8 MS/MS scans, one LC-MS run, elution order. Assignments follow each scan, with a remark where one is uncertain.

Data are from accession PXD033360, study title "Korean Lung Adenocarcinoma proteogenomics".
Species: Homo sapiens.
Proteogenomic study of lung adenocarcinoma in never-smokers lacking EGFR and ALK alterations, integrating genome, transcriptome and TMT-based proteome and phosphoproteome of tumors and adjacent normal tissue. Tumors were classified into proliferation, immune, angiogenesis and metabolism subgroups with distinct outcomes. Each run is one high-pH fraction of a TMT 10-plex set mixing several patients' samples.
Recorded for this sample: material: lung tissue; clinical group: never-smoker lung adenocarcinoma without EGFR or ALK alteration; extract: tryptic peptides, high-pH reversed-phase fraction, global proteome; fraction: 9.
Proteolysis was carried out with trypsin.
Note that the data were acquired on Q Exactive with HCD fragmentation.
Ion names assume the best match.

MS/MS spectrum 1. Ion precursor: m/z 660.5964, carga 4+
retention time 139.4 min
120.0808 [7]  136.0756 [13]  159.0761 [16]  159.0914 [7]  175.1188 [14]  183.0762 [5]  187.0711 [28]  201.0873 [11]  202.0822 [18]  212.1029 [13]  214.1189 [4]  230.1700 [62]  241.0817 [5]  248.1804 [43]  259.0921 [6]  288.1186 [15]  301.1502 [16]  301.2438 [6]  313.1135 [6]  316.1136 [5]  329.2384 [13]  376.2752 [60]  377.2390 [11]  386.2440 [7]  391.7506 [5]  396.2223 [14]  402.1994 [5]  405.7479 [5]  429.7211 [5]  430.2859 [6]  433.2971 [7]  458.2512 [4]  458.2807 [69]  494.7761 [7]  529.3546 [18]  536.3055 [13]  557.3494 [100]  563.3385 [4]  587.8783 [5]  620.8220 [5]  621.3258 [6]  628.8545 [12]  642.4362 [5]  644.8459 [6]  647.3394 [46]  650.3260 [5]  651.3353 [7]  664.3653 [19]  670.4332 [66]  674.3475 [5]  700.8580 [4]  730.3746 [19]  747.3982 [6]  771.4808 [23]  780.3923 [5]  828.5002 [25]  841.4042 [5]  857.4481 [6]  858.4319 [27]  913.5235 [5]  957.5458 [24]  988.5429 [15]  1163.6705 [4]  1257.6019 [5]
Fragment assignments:
376.2752 y1 +K(+229.16)
536.3055 y2 +C(+57.02)
664.3653 y3 +Q
841.4042 y12²⁺
329.2384 b1 +(+229.16)-V
458.2807 b2 +E
557.3494 b3 +V
670.4332 b4 +I
771.4808 b5 +T
828.5002 b6 +G
957.5458 b7 +E
647.3394 y3-NH3
747.3982 y4-CH4SO
988.5429 y6-CH4SO
301.2438 a1
430.2859 a2
529.3546 a3
642.4362 a4
159.0761 TG internal
183.0762 EA-H2O internal
187.0711 GE internal
201.0873 EA internal
202.0822 SN internal
214.1189 NV internal
241.0817 EE-H2O internal
259.0921 EE internal
288.1186 TGE internal
301.1502 SNV internal
316.1136 GEE internal
230.1700 tag ion
Candidates:
* (+229.16)-VEVITGEEAESNVLQM(+15.99)QC(+57.02)K(+229.16) with an M+1 precursor: 85%
Mods: a TMT 6/10/11-plex tag on the N-terminus, oxidation on M16, carbamidomethylation on C18 and a TMT 6/10/11-plex tag on K19

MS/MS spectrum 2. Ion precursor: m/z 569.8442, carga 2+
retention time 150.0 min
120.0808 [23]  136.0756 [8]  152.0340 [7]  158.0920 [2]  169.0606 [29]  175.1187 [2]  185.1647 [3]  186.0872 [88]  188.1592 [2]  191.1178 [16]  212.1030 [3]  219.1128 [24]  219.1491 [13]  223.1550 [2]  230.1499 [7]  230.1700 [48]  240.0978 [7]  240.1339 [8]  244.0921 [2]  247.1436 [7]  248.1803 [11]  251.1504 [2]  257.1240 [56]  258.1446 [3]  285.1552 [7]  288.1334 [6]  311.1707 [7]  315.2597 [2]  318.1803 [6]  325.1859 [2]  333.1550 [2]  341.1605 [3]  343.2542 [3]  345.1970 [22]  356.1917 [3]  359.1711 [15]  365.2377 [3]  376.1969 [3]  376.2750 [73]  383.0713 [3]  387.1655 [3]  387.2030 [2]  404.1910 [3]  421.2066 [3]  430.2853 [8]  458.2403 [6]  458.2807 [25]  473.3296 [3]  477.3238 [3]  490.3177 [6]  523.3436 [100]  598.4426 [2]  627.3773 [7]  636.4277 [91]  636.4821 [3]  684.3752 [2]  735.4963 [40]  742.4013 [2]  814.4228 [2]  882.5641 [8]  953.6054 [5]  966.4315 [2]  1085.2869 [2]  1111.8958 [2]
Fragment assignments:
376.2750 y1 +K(+229.16)
523.3436 y2 +F
636.4277 y3 +I
735.4963 y4 +V
882.5641 y5 +F
953.6054 y6 +A
186.0872 b2 +GQ
257.1240 b3 +A
404.1910 b4 +F
169.0606 b2-NH3
240.0978 b3-NH3
387.1655 b4-NH3
158.0920 a2
376.1969 a4
191.1178 AF-CO internal
219.1128 AF internal
219.1491 FV-CO internal
247.1436 FV internal
318.1803 AFV internal
120.0808 immonium F
230.1700 tag ion
Candidates:
* GQAFVIFK(+229.16): 99%
Mods: a TMT 6/10/11-plex tag on K8 | Mass error: -0.9 ppm

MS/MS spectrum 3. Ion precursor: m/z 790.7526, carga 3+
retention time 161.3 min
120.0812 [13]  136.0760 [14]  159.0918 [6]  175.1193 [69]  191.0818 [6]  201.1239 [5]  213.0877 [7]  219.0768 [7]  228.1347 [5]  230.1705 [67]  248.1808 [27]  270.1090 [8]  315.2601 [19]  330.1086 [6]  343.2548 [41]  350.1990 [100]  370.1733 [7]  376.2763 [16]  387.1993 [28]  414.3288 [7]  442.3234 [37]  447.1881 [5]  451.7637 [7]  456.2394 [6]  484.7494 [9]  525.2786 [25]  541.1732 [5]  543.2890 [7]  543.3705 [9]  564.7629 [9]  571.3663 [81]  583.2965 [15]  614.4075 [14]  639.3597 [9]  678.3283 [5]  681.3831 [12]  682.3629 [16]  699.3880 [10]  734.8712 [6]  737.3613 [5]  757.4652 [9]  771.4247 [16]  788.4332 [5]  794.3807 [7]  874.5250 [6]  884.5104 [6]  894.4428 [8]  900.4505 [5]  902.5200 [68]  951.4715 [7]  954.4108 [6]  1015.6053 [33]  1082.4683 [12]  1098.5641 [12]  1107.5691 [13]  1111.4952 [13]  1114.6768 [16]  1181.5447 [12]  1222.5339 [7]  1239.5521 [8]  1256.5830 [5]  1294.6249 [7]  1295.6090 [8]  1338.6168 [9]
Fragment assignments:
175.1193 y1 +R
387.1993 y3 +PD
699.3880 y6 +VGR
350.1990 y6²⁺
456.2394 y8²⁺ +PD
484.7494 y9²⁺ +G
564.7629 y10²⁺ +C(+57.02)
1256.5830 y11 +Q
678.3283 y12²⁺ +V
734.8712 y13²⁺ +I
900.4505 y15²⁺ +W(+31.99)I
343.2548 b1 +(+229.16)-L
442.3234 b2 +V
571.3663 b3 +E
902.5200 b5 +W(+31.99)I
1015.6053 b6 +I
1114.6768 b7 +V
1098.5641 b17²⁺
370.1733 y3-NH3
583.2965 y5-NH3
681.3831 y6-H2O
682.3629 y6-NH3
894.4428 y8-NH3
951.4715 y9-NH3
1111.4952 y10-NH3
1239.5521 y11-NH3
1338.6168 y12-NH3
771.4247 b4-H2O
884.5104 b5-H2O
315.2601 a1
414.3288 a2
543.3705 a3
874.5250 a5
213.0877 PD internal
228.1347 VQ internal
270.1090 GPD internal
447.1881 VEW(+31.99) internal
525.2786 PDVGR internal
159.0918 immonium W
230.1705 tag ion
Candidates:
* (+229.16)-LVEW(+31.99)IIVQC(+57.02)GPDVGRPDR: 90%
Mods: a TMT 6/10/11-plex tag on the N-terminus, dioxidation on W4 and carbamidomethylation on C9 | Mass error: -0.2 ppm

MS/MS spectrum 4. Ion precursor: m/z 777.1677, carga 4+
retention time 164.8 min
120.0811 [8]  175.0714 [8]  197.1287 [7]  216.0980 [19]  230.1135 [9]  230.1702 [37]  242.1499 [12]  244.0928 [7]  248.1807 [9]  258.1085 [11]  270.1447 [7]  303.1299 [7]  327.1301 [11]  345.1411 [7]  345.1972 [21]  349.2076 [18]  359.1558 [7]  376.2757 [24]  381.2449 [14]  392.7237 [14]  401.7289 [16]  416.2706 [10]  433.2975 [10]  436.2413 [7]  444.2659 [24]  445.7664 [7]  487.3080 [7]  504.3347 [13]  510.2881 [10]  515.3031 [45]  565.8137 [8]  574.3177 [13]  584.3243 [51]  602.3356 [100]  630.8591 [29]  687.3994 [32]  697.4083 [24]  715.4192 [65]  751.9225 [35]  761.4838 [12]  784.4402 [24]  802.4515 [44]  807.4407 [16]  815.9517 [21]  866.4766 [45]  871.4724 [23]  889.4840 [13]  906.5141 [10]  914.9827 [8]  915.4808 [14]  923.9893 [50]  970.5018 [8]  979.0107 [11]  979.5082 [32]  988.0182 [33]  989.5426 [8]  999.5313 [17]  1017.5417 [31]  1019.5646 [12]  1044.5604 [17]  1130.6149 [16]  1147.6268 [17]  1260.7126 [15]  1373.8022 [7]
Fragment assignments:
376.2757 y1 +K(+229.16)
504.3347 y2 +Q
761.4838 y4 +TR
381.2449 y4²⁺
445.7664 y5²⁺ +E
1019.5646 y6 +E
510.2881 y6²⁺
1147.6268 y7 +Q
574.3177 y7²⁺
1260.7126 y8 +L
630.8591 y8²⁺
1373.8022 y9 +L
687.3994 y9²⁺
751.9225 y10²⁺ +E
815.9517 y11²⁺ +Q
866.4766 y12²⁺ +T
923.9893 y13²⁺ +D
988.0182 y14²⁺ +Q
1044.5604 y15²⁺ +L
345.1972 b1 +(+229.16)-D
444.2659 b2 +V
515.3031 b3 +A
602.3356 b4 +S
715.4192 b5 +L
802.4515 b6 +S
889.4840 b7 +S
1017.5417 b8 +Q
807.4407 y11-NH3²⁺
914.9827 y13-H2O²⁺
915.4808 y13-NH3²⁺
979.0107 y14-H2O²⁺
979.5082 y14-NH3²⁺
584.3243 b4-H2O
697.4083 b5-H2O
784.4402 b6-H2O
871.4724 b7-H2O
999.5313 b8-H2O
416.2706 a2
487.3080 a3
989.5426 a8
175.0714 SS internal
216.0980 SQ internal
230.1135 TQ internal
242.1499 QL internal
244.0928 QD internal
258.1085 QE internal
303.1299 SSQ internal
327.1301 QDT-H2O internal
345.1411 QDT internal
359.1558 TQE internal
230.1702 tag ion
Candidates:
* (+229.16)-DVASLSSQLQDTQELLQEETRQK(+229.16) with an M+1 precursor: 99%
Mods: a TMT 6/10/11-plex tag on the N-terminus and a TMT 6/10/11-plex tag on K23

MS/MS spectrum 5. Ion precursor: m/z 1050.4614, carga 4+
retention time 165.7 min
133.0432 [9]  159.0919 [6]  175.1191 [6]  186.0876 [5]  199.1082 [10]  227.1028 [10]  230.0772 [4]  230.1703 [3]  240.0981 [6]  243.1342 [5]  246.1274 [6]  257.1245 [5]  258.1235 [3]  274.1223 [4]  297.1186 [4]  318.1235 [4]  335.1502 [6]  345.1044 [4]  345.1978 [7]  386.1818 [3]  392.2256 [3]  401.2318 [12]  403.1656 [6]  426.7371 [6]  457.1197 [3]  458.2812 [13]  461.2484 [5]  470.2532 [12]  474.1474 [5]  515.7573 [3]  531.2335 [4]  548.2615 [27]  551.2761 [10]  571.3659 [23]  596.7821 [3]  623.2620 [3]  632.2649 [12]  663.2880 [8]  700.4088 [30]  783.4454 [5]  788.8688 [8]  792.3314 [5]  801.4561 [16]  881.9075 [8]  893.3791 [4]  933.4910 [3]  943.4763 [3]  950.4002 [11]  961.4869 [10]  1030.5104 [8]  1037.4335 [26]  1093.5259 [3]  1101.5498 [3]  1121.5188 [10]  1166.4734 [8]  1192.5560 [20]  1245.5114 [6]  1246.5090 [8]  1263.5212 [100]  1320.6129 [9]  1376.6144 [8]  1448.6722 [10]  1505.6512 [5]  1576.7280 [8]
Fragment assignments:
175.1191 y1 +R
335.1502 y2 +C(+57.02)
548.2615 y4 +NV
663.2880 y5 +D
792.3314 y6 +E
893.3791 y7 +T
950.4002 y8 +G
1037.4335 y9 +S
1166.4734 y10 +E
1263.5212 y11 +P
632.2649 y11²⁺
1376.6144 y12 +I
1505.6512 y13 +E
345.1978 b1 +(+229.16)-D
458.2812 b2 +L
571.3659 b3 +I
700.4088 b4 +E
801.4561 b5 +T
961.4869 b6 +C(+57.02)
1121.5188 b7 +C(+57.02)
1192.5560 b8 +A
1320.6129 b10 +AG
1448.6722 b11 +Q
1576.7280 b12 +Q
318.1235 y2-NH3
531.2335 y4-NH3
1245.5114 y11-H2O
1246.5090 y11-NH3
623.2620 y11-H2O²⁺
783.4454 b5-H2O
943.4763 b6-H2O
933.4910 a6
1093.5259 a7
186.0876 GQ internal
199.1082 PE-CO internal
227.1028 PE internal
230.0772 DN internal
243.1342 IE internal
246.1274 C(+57.02)L-CO internal
257.1245 QQ internal
258.1235 WA internal
274.1223 C(+57.02)L internal
345.1044 DND internal
386.1818 QWA internal
403.1656 EC(+57.02)L internal
474.1474 DNDE internal
133.0432 immonium C(cam)
159.0919 immonium W
230.1703 tag ion
Candidates:
* (+229.16)-DLIETC(+57.02)C(+57.02)AAGQQWAIDNDEC(+57.02)LEIPESGTEDNVC(+57.02)R with an M+1 precursor: 75%
* (+229.16)-DLIETC(+57.02)C(+57.02)AAGQQWAIDN(+0.98)DEC(+57.02)LEIPESGTEDNVC(+57.02)R: 20%

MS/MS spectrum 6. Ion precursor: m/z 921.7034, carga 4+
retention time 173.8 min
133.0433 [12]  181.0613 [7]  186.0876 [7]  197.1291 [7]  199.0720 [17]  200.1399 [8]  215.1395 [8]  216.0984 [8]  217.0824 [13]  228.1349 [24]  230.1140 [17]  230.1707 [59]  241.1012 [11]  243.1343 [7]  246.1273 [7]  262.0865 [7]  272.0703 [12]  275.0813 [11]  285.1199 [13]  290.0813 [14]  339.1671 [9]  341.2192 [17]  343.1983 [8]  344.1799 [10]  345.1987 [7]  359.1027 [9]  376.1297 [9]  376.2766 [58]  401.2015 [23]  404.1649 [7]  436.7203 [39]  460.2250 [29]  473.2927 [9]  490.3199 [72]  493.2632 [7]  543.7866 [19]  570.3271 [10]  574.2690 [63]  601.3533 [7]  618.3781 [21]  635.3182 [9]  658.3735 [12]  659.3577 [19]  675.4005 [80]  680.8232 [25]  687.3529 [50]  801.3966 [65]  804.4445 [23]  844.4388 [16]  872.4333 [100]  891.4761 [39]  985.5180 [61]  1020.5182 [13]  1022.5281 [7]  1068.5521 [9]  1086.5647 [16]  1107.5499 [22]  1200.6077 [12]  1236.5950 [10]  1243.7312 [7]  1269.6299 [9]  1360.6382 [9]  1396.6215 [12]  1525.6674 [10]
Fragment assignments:
376.2766 y1 +K(+229.16)
490.3199 y2 +N
618.3781 y3 +Q
675.4005 y4 +G
804.4445 y5 +E
891.4761 y6 +S
1020.5182 y7 +E
1107.5499 y8 +S
1236.5950 y9 +E
1396.6215 y10 +C(+57.02)
1525.6674 y11 +E
345.1987 b1 +(+229.16)-D
460.2250 b2 +D
574.2690 b3 +N
687.3529 b4 +I
801.3966 b5 +N
872.4333 b6 +A
985.5180 b7 +L
1086.5647 b8 +T
1200.6077 b9 +N
1360.6382 b10 +C(+57.02)
473.2927 y2-NH3
601.3533 y3-NH3
658.3735 y4-NH3
1068.5521 b8-H2O
659.3577 a4
844.4388 a6
186.0876 NA internal
197.1291 LT-H2O internal
199.0720 ES-H2O internal
200.1399 NI-CO internal
215.1395 LT internal
216.0984 TN internal
217.0824 ES internal
228.1349 NI internal
230.1140 TQ internal
243.1343 LE internal
262.0865 EC(+57.02)-CO internal
272.0703 EC(+57.02)-H2O internal
275.0813 NC(+57.02) internal
290.0813 EC(+57.02) internal
341.2192 LNL internal
343.1983 ITQ internal
376.1297 TNC(+57.02) internal
133.0433 immonium C(cam)
230.1707 tag ion
Candidates:
* (+229.16)-DDNINALTNC(+57.02)ITQLNLLEC(+57.02)ESESEGQNK(+229.16) with an M+3 precursor: 95%
Mods: a TMT 6/10/11-plex tag on the N-terminus, carbamidomethylation on C10, carbamidomethylation on C19 and a TMT 6/10/11-plex tag on K28

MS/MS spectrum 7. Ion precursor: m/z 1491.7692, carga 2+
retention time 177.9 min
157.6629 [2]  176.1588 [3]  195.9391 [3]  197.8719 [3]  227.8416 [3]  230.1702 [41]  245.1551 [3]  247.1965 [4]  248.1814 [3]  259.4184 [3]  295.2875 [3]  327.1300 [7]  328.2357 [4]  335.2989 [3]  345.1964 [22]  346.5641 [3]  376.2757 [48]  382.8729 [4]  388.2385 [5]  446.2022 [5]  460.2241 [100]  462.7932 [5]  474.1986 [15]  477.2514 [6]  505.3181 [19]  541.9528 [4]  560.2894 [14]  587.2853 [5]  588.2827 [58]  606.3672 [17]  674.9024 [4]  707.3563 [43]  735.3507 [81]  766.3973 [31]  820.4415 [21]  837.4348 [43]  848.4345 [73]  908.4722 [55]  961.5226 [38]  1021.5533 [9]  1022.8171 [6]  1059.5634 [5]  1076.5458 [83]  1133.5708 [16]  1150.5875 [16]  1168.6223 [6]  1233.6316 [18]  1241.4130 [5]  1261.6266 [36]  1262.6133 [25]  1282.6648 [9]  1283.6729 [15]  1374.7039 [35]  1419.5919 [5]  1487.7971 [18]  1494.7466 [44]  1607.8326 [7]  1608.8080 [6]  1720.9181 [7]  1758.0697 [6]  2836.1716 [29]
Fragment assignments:
376.2757 y1 +K(+229.16)
505.3181 y2 +E
606.3672 y3 +T
766.3973 y4 +C(+57.02)
837.4348 y5 +A
908.4722 y6 +A
1021.5533 y7 +I
1168.6223 y8 +F
1282.6648 y9 +N
1494.7466 y11 +PD
1607.8326 y12 +L
1720.9181 y13 +L
345.1964 b1 +(+229.16)-D
460.2241 b2 +D
588.2827 b3 +Q
735.3507 b4 +F
848.4345 b5 +L
961.5226 b6 +L
1076.5458 b7 +D
1133.5708 b8 +G
1261.6266 b9 +Q
1374.7039 b10 +L
1487.7971 b11 +L
560.2894 a3
707.3563 a4
820.4415 a5
1233.6316 a9
327.1300 PDN internal
474.1986 PDNF internal
587.2853 PDNFI internal
230.1702 tag ion
1283.6729 y9 M+1
Candidates:
* (+229.16)-DDQFLLDGQLLPDNFIAAC(+57.02)TEK(+229.16) with an M+1 precursor: 99%
Mods: a TMT 6/10/11-plex tag on the N-terminus, carbamidomethylation on C19 and a TMT 6/10/11-plex tag on K22

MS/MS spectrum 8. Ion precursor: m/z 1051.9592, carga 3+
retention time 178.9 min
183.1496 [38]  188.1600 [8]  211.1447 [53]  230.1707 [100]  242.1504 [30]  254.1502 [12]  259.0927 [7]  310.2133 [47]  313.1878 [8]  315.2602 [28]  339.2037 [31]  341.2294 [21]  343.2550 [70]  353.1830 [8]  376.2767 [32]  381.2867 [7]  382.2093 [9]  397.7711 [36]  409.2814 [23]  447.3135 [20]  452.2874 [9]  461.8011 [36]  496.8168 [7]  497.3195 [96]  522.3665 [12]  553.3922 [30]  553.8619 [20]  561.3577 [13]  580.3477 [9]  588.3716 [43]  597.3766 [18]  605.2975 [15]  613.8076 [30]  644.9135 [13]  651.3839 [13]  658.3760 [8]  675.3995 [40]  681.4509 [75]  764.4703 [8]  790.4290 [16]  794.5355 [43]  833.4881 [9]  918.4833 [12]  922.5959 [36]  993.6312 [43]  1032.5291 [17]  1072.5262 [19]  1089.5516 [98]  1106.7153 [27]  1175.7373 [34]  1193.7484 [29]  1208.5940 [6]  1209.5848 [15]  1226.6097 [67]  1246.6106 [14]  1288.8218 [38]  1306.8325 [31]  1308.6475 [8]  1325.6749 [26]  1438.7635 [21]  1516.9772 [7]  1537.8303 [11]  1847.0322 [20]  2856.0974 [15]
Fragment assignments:
376.2767 y1 +K(+229.16)
447.3135 y2 +A
561.3577 y3 +N
675.3995 y4 +N
790.4290 y5 +D
918.4833 y6 +Q
1032.5291 y7 +N
1089.5516 y8 +G
1226.6097 y9 +H
613.8076 y9²⁺
1325.6749 y10 +V
1438.7635 y11 +I
1537.8303 y12 +V
1847.0322 y15 +PLV
343.2550 b1 +(+229.16)-L
553.3922 b3 +PI
681.4509 b4 +Q
794.5355 b5 +L
922.5959 b6 +Q
993.6312 b7 +A
1106.7153 b8 +L
1193.7484 b9 +S
1306.8325 b10 +L
1516.9772 b12 +PL
658.3760 y4-NH3
1072.5262 y8-NH3
1208.5940 y9-H2O
1209.5848 y9-NH3
605.2975 y9-NH3²⁺
1308.6475 y10-NH3
1175.7373 b9-H2O
1288.8218 b10-H2O
315.2602 a1
183.1496 PI-CO internal
211.1447 PI internal
242.1504 IQ internal
310.2133 PLV internal
313.1878 LQA internal
339.2037 PIQ internal
409.2814 PLVV internal
452.2874 PIQL internal
522.3665 PLVVI internal
580.3477 PIQLQ internal
651.3839 PIQLQA internal
230.1707 tag ion
Candidates:
* (+229.16)-LPIQLQALSLPLVVIVHGNQDNNAK(+229.16) with an M+1 precursor: 99%
Mods: a TMT 6/10/11-plex tag on the N-terminus and a TMT 6/10/11-plex tag on K25